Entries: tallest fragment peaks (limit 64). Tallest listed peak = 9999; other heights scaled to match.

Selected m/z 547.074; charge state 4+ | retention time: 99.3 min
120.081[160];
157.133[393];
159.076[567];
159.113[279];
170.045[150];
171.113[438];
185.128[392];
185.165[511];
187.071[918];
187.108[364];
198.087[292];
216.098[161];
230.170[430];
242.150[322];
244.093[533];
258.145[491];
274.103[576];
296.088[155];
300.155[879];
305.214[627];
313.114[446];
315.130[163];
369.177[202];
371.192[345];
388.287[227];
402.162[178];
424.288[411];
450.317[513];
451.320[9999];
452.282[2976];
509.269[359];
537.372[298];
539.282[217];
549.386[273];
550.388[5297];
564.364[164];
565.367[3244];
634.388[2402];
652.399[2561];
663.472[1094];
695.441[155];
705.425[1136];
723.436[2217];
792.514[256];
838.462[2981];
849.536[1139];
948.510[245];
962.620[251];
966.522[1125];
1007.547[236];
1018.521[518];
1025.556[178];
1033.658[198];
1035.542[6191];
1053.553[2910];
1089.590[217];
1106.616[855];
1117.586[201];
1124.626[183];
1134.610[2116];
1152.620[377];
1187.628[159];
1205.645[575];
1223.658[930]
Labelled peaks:
- y1, 451.320
- y2, 550.388
- y3, 663.472
- y4, 792.514
- y5, 849.536
- y6, 962.620
- y7, 1033.658
- b1, 452.282
- b2, 565.367
- b3, 652.399
- b4, 723.436
- b5, 838.462
- b6, 966.522
- b7, 1053.553
- b8, 1152.620
- b9, 1223.658
- b3-H2O, 634.388
- b4-H2O, 705.425
- b6-H2O, 948.510
- b7-H2O, 1035.542
- b8-H2O, 1134.610
- b9-H2O, 1205.645
- a1, 424.288
- a2, 537.372
- a4, 695.441
- a7, 1025.556
- a8, 1124.626
- internal AL-CO, 157.133
- internal SA, 159.076
- internal SV-CO, 159.113
- internal VA, 171.113
- internal AL, 185.128
- internal AD, 187.071
- internal SV, 187.108
- internal QS-H2O, 198.087
- internal QS, 216.098
- internal ALG, 242.150
- internal DQ, 244.093
- internal SVA, 258.145
- internal SAD, 274.103
- internal LGE, 300.155
- internal ADQ, 315.130
- internal ALGE, 371.192
- internal SADQ, 402.162
- immonium F, 120.081
- tag ion, 305.214
Candidate peptides: {"(+304.21)-FISADQSVALGELVK(+304.21)": "99%"}
Molecular formula: C87[13C]14H167N19[15N]4O29
Intensity explained: 91%
Cleavages seen: 14 of 14
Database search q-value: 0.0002
Species: Rattus norvegicus
Precursor neutral mass: 2184.267 Da

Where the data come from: Sample from Rattus norvegicus. Digestion protease: trypsin. Tandem mass spectra were obtained on Q Exactive HF.